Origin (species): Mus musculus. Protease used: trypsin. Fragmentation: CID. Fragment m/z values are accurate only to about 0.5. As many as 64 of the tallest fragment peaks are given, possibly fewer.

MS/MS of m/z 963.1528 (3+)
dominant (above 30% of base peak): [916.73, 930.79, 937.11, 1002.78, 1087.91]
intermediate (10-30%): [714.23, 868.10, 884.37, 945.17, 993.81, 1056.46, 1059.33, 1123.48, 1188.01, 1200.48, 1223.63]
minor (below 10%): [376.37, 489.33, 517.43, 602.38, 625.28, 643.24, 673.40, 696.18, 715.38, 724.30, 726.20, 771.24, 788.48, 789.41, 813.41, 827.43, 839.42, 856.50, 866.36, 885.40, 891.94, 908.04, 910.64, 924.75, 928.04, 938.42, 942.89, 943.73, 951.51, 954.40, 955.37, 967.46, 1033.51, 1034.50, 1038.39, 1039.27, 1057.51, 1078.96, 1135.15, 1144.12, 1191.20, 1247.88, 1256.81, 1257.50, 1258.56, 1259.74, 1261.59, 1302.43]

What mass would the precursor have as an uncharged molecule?
Taking the proton mass 1.00728 off the m/z and then multiplying by 3 gives 2886.437 Da.

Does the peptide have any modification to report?
Yes (a TMT 6/10/11-plex tag on K28).

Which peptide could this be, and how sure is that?
#1 AAAASAAEAGIATPGTEGERDSDDALLK[+229.1629] | 99%

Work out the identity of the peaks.
ion	m/z
y1	376.37
y2	489.33
y3	602.38
y4	673.40
y5	788.48
y9	1261.59
y14²⁺	868.10
y15²⁺	916.73
y17²⁺	1002.78
y18²⁺	1059.33
y19²⁺	1087.91
y20²⁺	1123.48
y21²⁺	1188.01
y23²⁺	1258.56
b8	643.24
b9	714.23
b10	771.24
b11	884.37
b12	955.37
b13	1056.46
b26²⁺	1200.48
b8-H2O	625.28
b11-H2O	866.36
y17-H2O²⁺ or y17-NH3²⁺	993.81
b9 iso1	715.38
b13 iso1	1057.51